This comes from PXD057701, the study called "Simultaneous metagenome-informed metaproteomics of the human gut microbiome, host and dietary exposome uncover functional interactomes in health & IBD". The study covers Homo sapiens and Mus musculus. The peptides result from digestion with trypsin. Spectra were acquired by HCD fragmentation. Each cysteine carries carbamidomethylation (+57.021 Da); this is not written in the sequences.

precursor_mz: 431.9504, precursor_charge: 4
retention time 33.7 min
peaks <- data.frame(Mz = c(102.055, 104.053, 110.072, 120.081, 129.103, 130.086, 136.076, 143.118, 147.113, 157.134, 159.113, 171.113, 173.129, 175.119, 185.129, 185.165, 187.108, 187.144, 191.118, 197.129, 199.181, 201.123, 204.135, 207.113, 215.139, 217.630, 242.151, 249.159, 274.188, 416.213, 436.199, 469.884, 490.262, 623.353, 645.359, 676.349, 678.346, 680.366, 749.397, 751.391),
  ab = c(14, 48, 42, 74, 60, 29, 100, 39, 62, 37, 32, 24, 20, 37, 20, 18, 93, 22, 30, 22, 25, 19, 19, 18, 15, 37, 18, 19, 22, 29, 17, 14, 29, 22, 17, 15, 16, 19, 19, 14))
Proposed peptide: KAHCLSEVEHDTMPA, 0.60
Measured neutral mass: 1723.772 Da
Peak labels:
102.055	immonium E
104.053	immonium M
110.072	immonium H
187.108	y2
436.199	b11^3+
469.884	b12^3+